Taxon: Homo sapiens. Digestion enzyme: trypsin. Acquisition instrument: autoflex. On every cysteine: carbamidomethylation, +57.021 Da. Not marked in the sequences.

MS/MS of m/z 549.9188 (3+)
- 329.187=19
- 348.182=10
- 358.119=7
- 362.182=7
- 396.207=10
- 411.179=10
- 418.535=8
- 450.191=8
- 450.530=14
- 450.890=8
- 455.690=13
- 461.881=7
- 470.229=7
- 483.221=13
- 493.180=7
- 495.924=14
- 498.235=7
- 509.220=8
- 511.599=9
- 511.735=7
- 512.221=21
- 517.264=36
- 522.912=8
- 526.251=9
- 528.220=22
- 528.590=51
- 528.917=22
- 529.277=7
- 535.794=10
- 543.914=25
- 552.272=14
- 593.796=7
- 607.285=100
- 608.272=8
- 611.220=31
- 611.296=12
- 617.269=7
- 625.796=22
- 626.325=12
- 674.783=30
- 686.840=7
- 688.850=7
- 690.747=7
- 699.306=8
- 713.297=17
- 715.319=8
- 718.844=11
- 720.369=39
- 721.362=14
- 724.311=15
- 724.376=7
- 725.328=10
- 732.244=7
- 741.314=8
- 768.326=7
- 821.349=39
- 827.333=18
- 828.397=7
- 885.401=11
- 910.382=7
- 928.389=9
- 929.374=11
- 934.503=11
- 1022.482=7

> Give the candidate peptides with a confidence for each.
1. LSVHDM(+15.99)KPLDS(+79.97)PGR [confident]

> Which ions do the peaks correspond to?
y3+: 329.19
y7++: 411.18
y11+++: 450.19
y13+++: 512.22
p-H3PO4+++: 517.26
int(HDM(+15.99)K): 528.22
p-CH4SO+++: 528.59
p-H2O+++: 543.91
b5+: 552.27
y5+: 611.22
b11-H3PO4++: 611.30
y11-H3PO4++: 625.80
y6-H3PO4+: 626.33
y11++: 674.78
b6+: 699.31
y12-H2O++: 715.32
y13-H3PO4++: 718.84
y12++: 724.31
y7+: 821.35